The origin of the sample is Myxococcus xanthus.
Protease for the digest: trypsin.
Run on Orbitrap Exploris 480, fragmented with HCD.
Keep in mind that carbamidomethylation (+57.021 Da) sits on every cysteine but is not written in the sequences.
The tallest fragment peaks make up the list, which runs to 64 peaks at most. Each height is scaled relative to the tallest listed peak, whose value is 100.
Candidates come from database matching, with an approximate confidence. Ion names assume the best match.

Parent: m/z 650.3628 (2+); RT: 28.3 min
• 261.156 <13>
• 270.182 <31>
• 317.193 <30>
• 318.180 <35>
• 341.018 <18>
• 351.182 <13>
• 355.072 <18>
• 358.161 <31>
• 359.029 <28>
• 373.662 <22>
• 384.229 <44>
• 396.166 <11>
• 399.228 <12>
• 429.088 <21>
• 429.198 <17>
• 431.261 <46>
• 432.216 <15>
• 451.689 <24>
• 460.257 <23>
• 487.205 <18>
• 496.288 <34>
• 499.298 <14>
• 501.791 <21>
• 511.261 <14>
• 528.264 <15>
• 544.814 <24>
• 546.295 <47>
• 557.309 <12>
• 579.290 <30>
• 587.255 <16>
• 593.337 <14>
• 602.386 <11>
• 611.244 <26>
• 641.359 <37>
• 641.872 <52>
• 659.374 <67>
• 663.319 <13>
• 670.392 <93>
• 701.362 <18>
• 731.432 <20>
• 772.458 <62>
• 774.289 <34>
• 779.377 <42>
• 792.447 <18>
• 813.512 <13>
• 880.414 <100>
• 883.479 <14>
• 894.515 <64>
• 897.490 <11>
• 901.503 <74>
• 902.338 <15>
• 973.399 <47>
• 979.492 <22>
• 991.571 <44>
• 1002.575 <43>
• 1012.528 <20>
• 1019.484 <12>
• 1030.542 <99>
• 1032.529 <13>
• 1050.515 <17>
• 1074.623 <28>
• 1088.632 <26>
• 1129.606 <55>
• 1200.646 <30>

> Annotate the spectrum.
261.156 → y2 +NK
318.180 → y3 +G
431.261 → y4 +I
546.295 → y5 +D
659.374 → y6 +L
772.458 → y7 +I
901.503 → y8 +E
1030.542 → y9 +E
1129.606 → y10 +V
1200.646 → y11 +A
270.182 → b3 +VAV
399.228 → b4 +E
528.264 → b5 +E
641.359 → b6 +I
883.479 → y8-H2O
1012.528 → y9-H2O
358.161 → internal-VEE
429.198 → internal-AVEE

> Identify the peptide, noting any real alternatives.
VAVEEILDIGNK
Match confidence: 99%
Lower-ranked matches: none
Looks chimeric with: TGHEDAYQAVTEAFDAAR [z=3] - y3 317.193, y5 579.290, b6 611.244, y8 880.414, b9 973.399, y9 979.492